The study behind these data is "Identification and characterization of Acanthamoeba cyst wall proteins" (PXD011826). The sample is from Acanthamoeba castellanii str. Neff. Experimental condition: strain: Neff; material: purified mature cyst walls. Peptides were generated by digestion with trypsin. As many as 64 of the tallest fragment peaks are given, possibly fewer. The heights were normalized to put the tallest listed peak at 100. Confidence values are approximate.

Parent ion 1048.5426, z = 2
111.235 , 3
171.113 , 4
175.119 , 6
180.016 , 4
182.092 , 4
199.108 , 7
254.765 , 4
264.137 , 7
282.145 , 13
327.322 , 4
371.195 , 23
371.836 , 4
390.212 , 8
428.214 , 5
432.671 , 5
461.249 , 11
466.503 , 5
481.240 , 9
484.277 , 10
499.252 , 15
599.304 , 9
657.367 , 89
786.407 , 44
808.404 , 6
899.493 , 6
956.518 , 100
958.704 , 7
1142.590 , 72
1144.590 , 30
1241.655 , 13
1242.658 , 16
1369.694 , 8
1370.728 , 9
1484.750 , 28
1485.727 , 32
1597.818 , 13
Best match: GAPTTAIDQVWGLEPVAGASR
Est. probability: 0.99
Chemical formula: C92H146N26O30
Error: +0.4 ppm
Intensity explained: 77%
Cleavages seen: 12 of 20
Cleavage: one end was not made by the enzyme
What each peak is: internal GL = 171.113; y1 = 175.119; internal PT = 199.108; internal APTT = 371.195; y4 = 390.212; b5 = 428.214; y5 = 461.249; b6-H2O = 481.240; internal PTTAI = 484.277; b6 = 499.252; internal PTTAID = 599.304; y7 = 657.367; y8 = 786.407; y9 = 899.493; y10 = 956.518; y11 = 1142.590; y12 = 1241.655; y12 13C = 1242.658; y14 = 1484.750; y15 = 1597.818